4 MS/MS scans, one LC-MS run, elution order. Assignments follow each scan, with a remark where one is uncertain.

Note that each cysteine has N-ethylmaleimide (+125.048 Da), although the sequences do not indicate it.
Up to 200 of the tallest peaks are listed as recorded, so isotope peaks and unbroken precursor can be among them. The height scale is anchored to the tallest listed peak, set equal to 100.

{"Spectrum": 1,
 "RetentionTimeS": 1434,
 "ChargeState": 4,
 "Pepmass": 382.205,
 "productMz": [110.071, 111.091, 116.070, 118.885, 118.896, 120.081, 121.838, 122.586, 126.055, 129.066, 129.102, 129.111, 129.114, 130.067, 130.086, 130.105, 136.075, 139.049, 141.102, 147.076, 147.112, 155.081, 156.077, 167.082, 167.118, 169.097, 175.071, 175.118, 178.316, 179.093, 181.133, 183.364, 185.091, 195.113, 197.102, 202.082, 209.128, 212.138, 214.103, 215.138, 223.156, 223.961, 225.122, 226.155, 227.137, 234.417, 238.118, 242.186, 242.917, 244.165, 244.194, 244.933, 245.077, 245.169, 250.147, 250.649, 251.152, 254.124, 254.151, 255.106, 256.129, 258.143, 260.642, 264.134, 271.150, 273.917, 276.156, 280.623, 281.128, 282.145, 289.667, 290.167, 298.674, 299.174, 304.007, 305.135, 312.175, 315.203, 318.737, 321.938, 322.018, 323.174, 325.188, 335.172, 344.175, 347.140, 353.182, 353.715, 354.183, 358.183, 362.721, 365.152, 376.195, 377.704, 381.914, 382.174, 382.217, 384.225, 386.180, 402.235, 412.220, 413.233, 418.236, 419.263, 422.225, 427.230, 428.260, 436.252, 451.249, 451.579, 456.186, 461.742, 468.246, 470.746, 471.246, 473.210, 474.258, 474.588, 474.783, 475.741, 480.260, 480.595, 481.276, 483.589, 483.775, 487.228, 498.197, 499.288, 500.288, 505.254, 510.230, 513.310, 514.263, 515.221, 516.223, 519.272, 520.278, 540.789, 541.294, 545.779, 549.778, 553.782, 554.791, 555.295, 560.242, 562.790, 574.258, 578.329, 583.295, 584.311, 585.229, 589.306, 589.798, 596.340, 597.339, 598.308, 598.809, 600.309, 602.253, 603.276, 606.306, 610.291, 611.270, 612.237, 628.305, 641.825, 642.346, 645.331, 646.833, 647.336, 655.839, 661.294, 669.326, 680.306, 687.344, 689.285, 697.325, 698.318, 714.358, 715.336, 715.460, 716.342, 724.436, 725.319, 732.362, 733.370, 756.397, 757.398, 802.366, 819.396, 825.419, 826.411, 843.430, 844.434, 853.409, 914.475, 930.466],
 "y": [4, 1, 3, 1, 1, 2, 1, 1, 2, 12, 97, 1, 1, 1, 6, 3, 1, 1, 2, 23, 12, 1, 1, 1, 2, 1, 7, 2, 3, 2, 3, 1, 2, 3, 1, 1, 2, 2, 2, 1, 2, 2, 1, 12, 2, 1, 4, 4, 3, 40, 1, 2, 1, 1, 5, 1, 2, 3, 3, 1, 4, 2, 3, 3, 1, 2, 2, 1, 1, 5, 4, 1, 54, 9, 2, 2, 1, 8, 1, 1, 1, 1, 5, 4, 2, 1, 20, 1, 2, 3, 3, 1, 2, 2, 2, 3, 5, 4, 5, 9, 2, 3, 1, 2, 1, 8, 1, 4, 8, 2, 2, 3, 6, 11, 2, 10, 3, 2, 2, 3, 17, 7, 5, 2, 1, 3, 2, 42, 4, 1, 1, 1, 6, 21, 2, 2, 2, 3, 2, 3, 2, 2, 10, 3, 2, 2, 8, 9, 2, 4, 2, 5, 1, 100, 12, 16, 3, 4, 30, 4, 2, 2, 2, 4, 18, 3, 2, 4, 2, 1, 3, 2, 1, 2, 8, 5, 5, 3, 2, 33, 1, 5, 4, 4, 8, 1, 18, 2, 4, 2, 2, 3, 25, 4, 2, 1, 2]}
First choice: SSNRDELKPPSAPK
Probability correct: 99%
Peak identities: y2++ 122.59 | y1-H2O 129.10 | immonium R 129.11 | y1-NH3 130.09 | internal-AP-CO 141.10 | a2 147.08 | y1 147.11 | internal-PS-H2O 167.08 | internal-PP-CO 167.12 | internal-AP 169.10 | b2 175.07 | internal-PS 185.09 | internal-PP 195.11 | internal-SN 202.08 | y2-H2O 226.16 | y2-NH3 227.14 | internal-PSA-H2O 238.12 | internal-LK 242.19 | y2 244.17 | internal-DE 245.08 | y5++ 250.15 | y5++ M+1 250.65 | internal-PSA 256.13 | internal-PPS-H2O 264.13 | internal-NR 271.15 | b5++ 280.62 | internal-PPS 282.15 | y6-H2O++ 289.67 | y6-H2O++ M+1 290.17 | y6++ 298.67 | y6++ M+1 299.17 | y3 315.20 | internal-PPSA 353.18 | y7-H2O++ 353.72 | internal-PPSA M+1 354.18 | internal-SNR 358.18 | y7++ 362.72 | precursor-H2O++++ 377.70 | y4-H2O 384.23 | internal-NRD 386.18 | y4 402.24 | y11+++ 413.23 | y8++ 419.26 | y12+++ 451.25 | y12+++ M+1 451.58 | internal-SNRD 473.21 | y9-H2O++ 474.78 | y13+++ 480.26 | y13+++ M+1 480.60 | y5-H2O 481.28 | y5 499.29 | y5 M+1 500.29 | b9-H2O++ 505.25 | b9++ 514.26 | internal-NRDE 515.22 | internal-NRDE M+1 516.22 | b10-H2O++ 553.78 | b5 560.24 | b10++ 562.79 | y6-H2O 578.33 | y6 596.34 | y6 M+1 597.34 | b11++ 606.31 | b12++ 641.83 | a6 661.29 | b6 689.29 | y7 724.44 | b7 802.37 | b8 930.47

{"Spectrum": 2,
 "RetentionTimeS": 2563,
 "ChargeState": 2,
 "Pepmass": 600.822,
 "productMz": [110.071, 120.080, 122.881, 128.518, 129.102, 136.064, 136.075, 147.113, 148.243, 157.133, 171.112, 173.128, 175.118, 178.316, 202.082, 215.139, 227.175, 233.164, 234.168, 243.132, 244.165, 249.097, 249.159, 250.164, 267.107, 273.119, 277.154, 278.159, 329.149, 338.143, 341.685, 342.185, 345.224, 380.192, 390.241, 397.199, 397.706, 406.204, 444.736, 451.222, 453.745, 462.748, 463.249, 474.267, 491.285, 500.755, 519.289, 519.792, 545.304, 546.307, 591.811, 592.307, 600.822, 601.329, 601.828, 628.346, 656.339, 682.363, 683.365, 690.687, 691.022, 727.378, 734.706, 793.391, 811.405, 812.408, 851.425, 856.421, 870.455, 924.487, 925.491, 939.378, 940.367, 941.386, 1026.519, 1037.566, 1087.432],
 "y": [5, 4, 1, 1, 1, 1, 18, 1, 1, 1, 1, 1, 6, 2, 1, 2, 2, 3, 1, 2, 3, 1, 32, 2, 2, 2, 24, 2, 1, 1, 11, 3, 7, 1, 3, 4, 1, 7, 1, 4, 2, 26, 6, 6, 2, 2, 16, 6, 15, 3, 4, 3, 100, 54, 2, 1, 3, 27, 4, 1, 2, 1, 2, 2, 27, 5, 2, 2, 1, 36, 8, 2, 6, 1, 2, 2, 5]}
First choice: YLLEHAEGLR
Probability correct: 99%
Peak identities: immonium H 110.07 | immonium Y 136.08 | internal-GL 171.11 | y1 175.12 | internal-LE-CO 215.14 | internal-LL 227.18 | internal-LE 243.13 | internal-EH-H2O 249.10 | a2 249.16 | a2 M+1 250.16 | internal-EH 267.11 | b2 277.15 | b2 M+1 278.16 | internal-EHA 338.14 | y6++ 341.69 | y6++ M+1 342.19 | y3 345.22 | internal-LEH 380.19 | b3 390.24 | y7-H2O++ 397.20 | y7++ 406.20 | y8-H2O++ 453.75 | y8++ 462.75 | y8++ M+1 463.25 | y4 474.27 | y5 545.30 | y5 M+1 546.31 | precursor-H2O++ 591.81 | precursor++ 600.82 | precursor++ M+1 601.33 | precursor++ M+2 601.83 | a5 628.35 | b5 656.34 | y6 682.36 | y6 M+1 683.37 | b6 727.38 | y7-H2O 793.39 | y7 811.41 | y7 M+1 812.41 | b7 856.42 | y8 924.49 | y8 M+1 925.49 | b9 1026.52 | y9 1037.57

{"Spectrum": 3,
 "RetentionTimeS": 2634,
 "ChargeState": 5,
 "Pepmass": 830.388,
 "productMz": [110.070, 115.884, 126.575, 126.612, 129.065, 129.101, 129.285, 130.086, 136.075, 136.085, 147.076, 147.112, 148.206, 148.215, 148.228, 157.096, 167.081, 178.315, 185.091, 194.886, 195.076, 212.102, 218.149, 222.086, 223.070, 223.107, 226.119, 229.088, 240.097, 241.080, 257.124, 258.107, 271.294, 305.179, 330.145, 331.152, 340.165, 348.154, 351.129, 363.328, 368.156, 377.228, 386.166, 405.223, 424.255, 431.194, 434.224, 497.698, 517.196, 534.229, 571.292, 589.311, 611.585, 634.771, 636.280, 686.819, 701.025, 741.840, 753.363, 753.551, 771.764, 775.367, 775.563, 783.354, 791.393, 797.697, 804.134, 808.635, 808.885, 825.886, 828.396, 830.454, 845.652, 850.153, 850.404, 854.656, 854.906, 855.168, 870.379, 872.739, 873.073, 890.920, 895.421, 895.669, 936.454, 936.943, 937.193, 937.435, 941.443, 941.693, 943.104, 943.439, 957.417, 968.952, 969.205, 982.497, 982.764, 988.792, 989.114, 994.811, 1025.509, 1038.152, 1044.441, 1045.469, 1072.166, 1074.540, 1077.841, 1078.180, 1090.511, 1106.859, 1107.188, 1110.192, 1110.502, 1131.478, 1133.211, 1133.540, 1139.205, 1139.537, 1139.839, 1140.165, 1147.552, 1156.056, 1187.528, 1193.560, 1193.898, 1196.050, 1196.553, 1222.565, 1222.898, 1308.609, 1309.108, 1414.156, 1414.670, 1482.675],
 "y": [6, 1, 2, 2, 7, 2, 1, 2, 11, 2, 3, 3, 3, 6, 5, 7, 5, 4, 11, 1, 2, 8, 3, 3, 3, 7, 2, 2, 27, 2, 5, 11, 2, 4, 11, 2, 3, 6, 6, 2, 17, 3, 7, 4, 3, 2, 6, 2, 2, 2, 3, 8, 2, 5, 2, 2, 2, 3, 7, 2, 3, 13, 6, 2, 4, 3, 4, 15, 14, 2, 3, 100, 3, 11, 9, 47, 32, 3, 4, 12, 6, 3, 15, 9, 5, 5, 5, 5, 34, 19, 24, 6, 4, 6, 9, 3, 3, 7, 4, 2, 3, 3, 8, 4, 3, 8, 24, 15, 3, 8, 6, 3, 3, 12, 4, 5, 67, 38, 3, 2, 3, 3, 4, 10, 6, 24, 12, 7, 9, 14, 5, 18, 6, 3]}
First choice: EQQPSYPSPGLHPNPQPNSQRPPFAQHSSSSFSDESAK
Probability correct: 99%
Peak identities: immonium H 110.07 | y1-H2O 129.10 | y1-NH3 130.09 | immonium Y 136.08 | y1 147.11 | internal-PS-CO 157.10 | internal-PS-H2O 167.08 | internal-PS 185.09 | internal-PN 212.10 | y2 218.15 | internal-QP 226.12 | b2-H2O 240.10 | b2-NH3 241.08 | internal-QQ 257.12 | b2 258.11 | y3 305.18 | internal-PSY-H2O 330.15 | internal-PSY 348.15 | b3-H2O 368.16 | b3 386.17 | internal-PGLH 405.22 | y4 434.22 | internal-PSPGLH 589.31 | y12++ 634.77 | y6 636.28 | y7 783.35 | y22+++ 797.70 | y8 870.38 | y24+++ 872.74 | y24+++ M+1 873.07 | y26+++ 943.10 | y26+++ M+1 943.44 | y9 957.42 | y27+++ 988.79 | y10 1044.44 | y30+++ 1077.84 | y30+++ M+1 1078.18 | y20++ 1090.51 | y31+++ 1106.86 | y31+++ M+1 1107.19 | y11 1131.48 | y32+++ 1139.21 | y32+++ M+1 1139.54 | y22-NH3++ 1187.53 | y33+++ 1193.56 | y33+++ M+1 1193.90 | y22++ 1196.05 | y22++ M+1 1196.55 | y34+++ 1222.57 | y34+++ M+1 1222.90 | y24++ 1308.61 | y24++ M+1 1309.11 | y26++ 1414.16 | y27++ 1482.68

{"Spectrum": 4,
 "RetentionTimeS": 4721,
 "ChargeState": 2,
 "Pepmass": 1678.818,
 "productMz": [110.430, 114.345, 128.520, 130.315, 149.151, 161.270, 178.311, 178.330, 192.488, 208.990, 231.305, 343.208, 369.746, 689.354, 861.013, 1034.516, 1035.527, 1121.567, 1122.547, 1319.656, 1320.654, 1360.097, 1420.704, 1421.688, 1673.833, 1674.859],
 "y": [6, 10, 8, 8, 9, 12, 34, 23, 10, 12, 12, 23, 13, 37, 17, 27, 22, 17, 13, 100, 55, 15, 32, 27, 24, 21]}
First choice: IVTSSSVDSMGSLGSFGAGPVTPTSPTFGTTSPAR
Probability correct: 60%
Peak identities: y3 343.21 | y7 689.35 | y10 1034.52 | y10 M+1 1035.53 | y11 1121.57 | y13 1319.66 | y13 M+1 1320.65 | y14 1420.70 | y17 1673.83

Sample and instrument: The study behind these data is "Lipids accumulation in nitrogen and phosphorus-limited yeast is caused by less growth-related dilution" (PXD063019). Species listed for the study: Yarrowia lipolytica and Rhodotorula toruloides. The proteins had been digested by trypsin. MS2 fragmentation method: HCD.